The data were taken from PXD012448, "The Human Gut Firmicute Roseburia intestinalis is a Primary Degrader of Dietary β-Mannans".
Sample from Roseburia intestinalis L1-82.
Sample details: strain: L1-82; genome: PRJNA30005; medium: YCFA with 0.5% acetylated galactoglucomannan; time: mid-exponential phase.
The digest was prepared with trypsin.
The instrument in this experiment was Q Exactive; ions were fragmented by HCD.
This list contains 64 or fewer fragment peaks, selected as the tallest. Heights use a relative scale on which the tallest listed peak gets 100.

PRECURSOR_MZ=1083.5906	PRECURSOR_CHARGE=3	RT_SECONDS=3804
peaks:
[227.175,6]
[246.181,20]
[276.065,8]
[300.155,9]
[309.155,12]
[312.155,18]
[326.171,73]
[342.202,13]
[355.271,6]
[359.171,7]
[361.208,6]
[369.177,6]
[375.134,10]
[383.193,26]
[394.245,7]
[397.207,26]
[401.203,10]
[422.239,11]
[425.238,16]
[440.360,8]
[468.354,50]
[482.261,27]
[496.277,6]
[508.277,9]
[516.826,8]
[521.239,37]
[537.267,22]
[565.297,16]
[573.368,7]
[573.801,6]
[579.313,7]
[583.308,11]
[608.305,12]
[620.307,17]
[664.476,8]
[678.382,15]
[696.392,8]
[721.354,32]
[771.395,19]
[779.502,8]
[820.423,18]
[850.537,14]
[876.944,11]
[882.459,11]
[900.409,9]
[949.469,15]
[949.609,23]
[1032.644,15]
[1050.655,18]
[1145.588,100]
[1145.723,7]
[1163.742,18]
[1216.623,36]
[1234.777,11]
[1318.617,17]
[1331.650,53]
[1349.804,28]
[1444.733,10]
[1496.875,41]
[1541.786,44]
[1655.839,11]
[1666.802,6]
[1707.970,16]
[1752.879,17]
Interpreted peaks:
y2	246.18
y3	361.21
y4	521.24
y5	620.31
y6	721.35
y7	820.42
y8	949.47
y10	1145.59
y11	1216.62
y12	1331.65
y13	1444.73
y14	1541.79
y14(2+)	771.40
y15	1655.84
y16	1752.88
y16(2+)	876.94
b3	355.27
b4	468.35
b6	664.48
b7	779.50
b8	850.54
b9	949.61
b10	1050.66
b11	1163.74
b12	1234.78
b13	1349.80
b14	1496.88
b16	1707.97
b10-H2O	1032.64
b10-H2O(2+)	516.83
b11-H2O	1145.72
b11-H2O(2+)	573.37
a4	440.36
int(LL)	227.18
int(C[Carbamidomethyl]D)	276.07
int(IAD)	300.16
int(PNP)	309.16
int(PVD)	312.16
int(PID)	326.17
int(FPN)	359.17
int(VC[Carbamidomethyl]D)	375.13
int(PVDA)	383.19
int(PIDA)	397.21
int(TIAD)	401.20
int(PNPI)	422.24
int(LPVD)	425.24
int(PVDAV)	482.26
int(PNPID)	537.27
int(PVDAVT)	583.31
int(PNPIDA)	608.31
Best candidate: KLLLPVDAVTIADFPNPIDAPVEVTVC[Carbamidomethyl]DVK - 99%
Precursor error: +2.6 ppm
Explained intensity: 88%
Protein: Phosphoglycerate kinase (pgk, C7GDN2)
Location: 269-298
Taxon: Roseburia intestinalis
Neutral mass: 3247.750 Da